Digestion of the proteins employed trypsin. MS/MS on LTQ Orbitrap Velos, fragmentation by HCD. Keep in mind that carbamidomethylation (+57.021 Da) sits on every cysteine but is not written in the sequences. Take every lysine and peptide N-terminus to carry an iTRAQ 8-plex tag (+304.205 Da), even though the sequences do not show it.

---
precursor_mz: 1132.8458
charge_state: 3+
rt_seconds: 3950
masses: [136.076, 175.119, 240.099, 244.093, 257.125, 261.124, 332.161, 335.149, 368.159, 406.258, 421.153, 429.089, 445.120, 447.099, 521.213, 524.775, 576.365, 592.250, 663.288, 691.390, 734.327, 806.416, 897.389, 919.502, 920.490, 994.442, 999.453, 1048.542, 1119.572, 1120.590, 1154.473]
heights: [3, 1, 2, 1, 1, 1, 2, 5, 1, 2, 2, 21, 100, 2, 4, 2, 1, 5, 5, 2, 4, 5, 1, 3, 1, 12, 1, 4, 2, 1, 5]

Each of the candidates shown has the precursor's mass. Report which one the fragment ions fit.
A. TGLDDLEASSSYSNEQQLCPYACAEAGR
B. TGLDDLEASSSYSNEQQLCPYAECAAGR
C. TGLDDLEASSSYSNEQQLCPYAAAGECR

Choose C, TGLDDLEASSSYSNEQQLCPYAAAGECR. Matched b and y ions stand at 13 for A, 13 for B and 16 for C.

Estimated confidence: 99%
Assignments: 136.076 is imm Y, 175.119 is y1, 332.161 is internal-PYA, 335.149 is y2, 406.258 is b1, 421.153 is internal-CPY, 521.213 is y4, 576.365 is b3, 592.250 is y5, 663.288 is y6, 691.390 is b4, 734.327 is y7, 806.416 is b5, 897.389 is y8, 919.502 is b6, 920.490 is b6 iso1, 994.442 is y9, 1048.542 is b7, 1119.572 is b8, 1120.590 is b8 iso1, 1154.473 is y10